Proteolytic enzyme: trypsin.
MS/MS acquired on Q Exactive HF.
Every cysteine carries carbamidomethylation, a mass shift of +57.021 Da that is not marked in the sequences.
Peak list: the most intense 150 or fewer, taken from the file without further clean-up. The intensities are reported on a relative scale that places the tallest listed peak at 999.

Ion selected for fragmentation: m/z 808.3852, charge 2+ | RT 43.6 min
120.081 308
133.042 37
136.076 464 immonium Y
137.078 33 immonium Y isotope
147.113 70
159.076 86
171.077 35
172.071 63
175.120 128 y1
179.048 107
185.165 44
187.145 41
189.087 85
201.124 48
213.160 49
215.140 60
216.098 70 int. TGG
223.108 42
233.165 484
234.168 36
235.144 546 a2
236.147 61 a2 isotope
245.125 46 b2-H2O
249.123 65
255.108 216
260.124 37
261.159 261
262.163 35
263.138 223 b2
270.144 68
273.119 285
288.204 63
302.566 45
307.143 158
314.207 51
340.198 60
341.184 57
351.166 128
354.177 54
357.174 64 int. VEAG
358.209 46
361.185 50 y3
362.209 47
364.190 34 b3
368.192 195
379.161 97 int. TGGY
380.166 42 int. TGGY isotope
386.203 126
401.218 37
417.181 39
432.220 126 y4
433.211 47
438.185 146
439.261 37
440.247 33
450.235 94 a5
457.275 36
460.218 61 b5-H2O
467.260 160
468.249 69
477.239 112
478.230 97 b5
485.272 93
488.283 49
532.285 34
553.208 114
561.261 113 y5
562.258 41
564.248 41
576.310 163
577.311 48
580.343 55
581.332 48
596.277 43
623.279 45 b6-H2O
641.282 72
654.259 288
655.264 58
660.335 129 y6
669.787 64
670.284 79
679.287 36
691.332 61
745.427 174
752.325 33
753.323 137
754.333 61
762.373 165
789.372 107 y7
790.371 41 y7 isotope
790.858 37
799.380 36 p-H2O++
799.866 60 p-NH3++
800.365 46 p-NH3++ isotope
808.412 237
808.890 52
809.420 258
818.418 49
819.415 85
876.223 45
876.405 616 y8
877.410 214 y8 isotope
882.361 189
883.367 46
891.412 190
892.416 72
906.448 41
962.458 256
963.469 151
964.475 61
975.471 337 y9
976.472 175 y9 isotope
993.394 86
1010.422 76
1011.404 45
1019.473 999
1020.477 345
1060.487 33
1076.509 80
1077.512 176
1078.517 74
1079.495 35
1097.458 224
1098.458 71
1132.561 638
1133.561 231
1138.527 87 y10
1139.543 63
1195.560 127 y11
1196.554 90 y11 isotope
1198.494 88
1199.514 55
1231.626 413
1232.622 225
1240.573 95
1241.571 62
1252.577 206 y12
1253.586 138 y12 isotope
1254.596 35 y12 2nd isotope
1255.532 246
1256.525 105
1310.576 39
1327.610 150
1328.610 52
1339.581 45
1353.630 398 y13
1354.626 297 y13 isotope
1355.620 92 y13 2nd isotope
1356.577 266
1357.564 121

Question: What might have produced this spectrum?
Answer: YVTGGYVSEVEAGER
ID confidence: 99%

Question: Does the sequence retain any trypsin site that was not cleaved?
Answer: The peptide contains none.

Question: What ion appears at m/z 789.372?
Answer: The identity of the m/z 789.372 peak is y7: the last 7 residues (EVEAGER), charge 1+.

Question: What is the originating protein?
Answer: protochlorophyllide reductase (CAUS1442_LOCUS6156, A0A7R9WSH0), residues 325 to 339; it is shared, with other genes numbering 1.

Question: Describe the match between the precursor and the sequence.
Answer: A theoretical m/z of 808.3836 puts the error at +2.0 ppm.